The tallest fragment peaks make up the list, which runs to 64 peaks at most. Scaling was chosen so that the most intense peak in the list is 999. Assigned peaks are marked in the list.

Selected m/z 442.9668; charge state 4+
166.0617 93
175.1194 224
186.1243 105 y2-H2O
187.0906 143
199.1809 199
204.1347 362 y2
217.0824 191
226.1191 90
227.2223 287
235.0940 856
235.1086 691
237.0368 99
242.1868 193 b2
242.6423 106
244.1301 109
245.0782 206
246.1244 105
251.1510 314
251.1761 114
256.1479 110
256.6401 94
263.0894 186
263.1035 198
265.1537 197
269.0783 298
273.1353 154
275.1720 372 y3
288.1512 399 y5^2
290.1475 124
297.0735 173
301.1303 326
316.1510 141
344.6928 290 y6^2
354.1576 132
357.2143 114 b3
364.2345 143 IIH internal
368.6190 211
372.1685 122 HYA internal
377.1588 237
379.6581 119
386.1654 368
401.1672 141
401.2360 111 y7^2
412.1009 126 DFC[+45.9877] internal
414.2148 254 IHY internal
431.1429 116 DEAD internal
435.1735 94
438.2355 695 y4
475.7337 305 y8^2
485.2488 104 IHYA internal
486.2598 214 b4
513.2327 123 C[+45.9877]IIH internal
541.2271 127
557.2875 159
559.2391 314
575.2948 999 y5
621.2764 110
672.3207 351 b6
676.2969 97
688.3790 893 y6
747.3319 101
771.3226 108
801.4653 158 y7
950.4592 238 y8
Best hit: LKDEADFC[+45.9877]IIHYAGK (confidence 0.90)
From protein: Myosin-9 isoform X1 (myh9b, A0AC58J082) | Protein positions: 567-581 | Protein's organism: Danio rerio | Neutral mass: 1767.838 Da

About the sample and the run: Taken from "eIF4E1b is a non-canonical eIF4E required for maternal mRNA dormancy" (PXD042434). The material is from Danio rerio. The sample was digested using trypsin. These are HCD spectra.